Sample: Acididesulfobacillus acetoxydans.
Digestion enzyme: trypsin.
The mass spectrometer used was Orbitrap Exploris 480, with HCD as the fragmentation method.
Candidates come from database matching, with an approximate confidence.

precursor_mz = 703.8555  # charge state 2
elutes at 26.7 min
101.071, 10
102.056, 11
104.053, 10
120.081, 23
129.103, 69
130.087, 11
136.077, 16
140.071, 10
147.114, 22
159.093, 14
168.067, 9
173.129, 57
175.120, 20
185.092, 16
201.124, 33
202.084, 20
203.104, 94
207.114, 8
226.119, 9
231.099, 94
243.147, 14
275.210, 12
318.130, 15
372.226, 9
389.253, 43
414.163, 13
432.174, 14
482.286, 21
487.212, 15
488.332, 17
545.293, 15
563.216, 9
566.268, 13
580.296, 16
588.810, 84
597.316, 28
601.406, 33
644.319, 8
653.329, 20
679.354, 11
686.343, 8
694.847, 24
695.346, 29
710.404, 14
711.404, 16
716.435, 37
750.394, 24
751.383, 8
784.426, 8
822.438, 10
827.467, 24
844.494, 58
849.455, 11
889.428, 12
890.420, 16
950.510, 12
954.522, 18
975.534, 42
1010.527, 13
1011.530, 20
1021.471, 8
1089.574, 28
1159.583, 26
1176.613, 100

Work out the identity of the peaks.
* 147.114 = y1 +K
* 275.210 = y2 +K
* 389.253 = y3 +N
* 601.406 = y5 +LV
* 716.435 = y6 +D
* 844.494 = y7 +Q
* 975.534 = y8 +M
* 1089.574 = y9 +N
* 545.293 = y9++
* 1176.613 = y10 +S
* 588.810 = y10++
* 653.329 = y11++ +E
* 231.099 = b2 +TE
* 318.130 = b3 +S
* 432.174 = b4 +N
* 563.216 = b5 +M
* 129.103 = y1-H2O
* 130.087 = y1-NH3
* 372.226 = y3-NH3
* 827.467 = y7-NH3
* 1159.583 = y10-NH3
* 580.296 = y10-NH3++
* 644.319 = y11-H2O++
* 414.163 = b4-H2O
* 203.104 = a2
* 694.847 = parent-H2O++
* 695.346 = parent-NH3++
* 202.084 = internal SN
* 243.147 = internal NK
* 101.071 = Imm-Q
* 102.056 = Imm-E
* 104.053 = Imm-M

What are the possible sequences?
TESNMQDLVNKK [0.99]

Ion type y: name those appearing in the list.
y1, y2, y3, y5, y6, y7, y8, y9, y10 and y11.

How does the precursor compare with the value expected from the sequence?
Expected m/z 703.8508; deviation +6.6 ppm.

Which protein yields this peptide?
Large ribosomal subunit protein bL9 (rplI, A0A8S0Y1P9), residues 40 to 51.